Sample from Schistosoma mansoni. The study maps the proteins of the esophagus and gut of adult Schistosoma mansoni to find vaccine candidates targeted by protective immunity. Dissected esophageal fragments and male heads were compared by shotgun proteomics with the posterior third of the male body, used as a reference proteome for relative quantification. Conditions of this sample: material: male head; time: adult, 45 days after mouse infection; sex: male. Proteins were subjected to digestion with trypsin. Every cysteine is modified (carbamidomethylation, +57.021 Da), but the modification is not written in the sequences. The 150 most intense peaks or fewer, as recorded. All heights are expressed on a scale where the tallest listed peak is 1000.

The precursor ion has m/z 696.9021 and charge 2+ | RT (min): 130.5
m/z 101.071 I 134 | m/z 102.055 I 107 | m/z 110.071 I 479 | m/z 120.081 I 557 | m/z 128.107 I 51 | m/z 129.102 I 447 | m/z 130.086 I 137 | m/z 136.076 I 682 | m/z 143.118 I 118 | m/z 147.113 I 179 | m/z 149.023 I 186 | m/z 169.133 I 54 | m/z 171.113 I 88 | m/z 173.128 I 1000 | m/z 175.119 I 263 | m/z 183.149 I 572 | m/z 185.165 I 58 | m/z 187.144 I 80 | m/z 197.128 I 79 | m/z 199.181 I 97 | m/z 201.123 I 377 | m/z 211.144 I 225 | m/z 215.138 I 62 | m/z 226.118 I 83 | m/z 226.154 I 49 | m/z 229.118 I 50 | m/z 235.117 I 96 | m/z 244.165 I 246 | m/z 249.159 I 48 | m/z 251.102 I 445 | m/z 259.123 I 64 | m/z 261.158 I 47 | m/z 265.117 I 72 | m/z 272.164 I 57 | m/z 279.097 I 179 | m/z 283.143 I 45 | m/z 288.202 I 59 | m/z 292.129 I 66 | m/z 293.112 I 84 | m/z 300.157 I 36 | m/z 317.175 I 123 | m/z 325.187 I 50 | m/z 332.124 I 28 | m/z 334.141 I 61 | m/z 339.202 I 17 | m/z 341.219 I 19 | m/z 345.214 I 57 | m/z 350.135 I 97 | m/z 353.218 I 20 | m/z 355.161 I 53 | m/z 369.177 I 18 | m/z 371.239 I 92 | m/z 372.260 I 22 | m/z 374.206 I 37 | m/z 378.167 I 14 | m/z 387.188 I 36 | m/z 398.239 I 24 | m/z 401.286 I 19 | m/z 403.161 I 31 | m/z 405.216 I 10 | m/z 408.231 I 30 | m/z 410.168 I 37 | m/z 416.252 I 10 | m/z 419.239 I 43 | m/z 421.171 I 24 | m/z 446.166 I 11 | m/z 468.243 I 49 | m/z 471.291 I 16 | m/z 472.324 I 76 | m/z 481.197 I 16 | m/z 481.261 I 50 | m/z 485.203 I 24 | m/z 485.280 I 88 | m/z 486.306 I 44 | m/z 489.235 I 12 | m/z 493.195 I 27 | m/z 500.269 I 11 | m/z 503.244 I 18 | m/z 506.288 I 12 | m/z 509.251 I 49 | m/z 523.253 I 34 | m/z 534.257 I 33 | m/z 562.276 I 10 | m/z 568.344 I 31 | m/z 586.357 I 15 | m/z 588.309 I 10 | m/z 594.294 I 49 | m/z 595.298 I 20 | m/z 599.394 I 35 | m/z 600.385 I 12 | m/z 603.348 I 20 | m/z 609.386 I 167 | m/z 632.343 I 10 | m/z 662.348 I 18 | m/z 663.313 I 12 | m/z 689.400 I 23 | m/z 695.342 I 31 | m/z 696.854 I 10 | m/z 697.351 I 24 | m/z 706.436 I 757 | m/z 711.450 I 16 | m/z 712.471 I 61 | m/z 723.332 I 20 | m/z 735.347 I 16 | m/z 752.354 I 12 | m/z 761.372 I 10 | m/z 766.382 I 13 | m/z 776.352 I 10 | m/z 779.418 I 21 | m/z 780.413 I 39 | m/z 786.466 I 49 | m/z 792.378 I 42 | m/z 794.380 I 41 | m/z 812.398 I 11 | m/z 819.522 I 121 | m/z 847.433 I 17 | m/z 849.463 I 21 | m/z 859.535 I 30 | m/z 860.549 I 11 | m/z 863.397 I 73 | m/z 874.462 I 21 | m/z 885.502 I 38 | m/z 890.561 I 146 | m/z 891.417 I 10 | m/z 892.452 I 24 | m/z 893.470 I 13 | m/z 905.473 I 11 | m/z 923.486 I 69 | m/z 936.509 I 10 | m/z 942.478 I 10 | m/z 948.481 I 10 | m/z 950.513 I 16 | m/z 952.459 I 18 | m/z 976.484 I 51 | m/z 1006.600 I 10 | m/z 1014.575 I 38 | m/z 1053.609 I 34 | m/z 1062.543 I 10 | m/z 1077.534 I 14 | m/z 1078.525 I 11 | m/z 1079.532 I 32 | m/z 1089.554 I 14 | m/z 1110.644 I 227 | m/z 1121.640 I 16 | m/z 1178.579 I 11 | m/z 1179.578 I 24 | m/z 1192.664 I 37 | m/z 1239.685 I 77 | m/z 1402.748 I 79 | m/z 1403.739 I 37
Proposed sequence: SIADFFLINKPK (0.90)
PTMs: none | Elemental formula: C67H105N15O17 | Calculated monoisotopic mass: 1391.7813 Da | Source protein: Secreted protein (A0A5K4F4B1) | Position in protein: 126-137 | Organism: Schistosoma mansoni | Observed mass: 1391.790 Da
Ion assignments: 120.081: imm F, 129.102: y1-18, 130.086: y1-17, 147.113: y1, 173.128: a2, 201.123: b2, 226.154: y2-18, 244.165: y2, 272.164: b3, 300.157: internal IAD, 334.141: internal ADF, 341.219: internal LIN, 369.177: b4-18, 372.260: y3, 387.188: b4, 408.231: internal FFL, 410.168: internal DFF, 486.306: y4, 523.253: internal DFFL, 534.257: b5, 599.394: y5, 663.313: b6-18, 712.471: y6, 859.535: y7, 1006.600: y8, 1121.640: y9, 1192.664: y10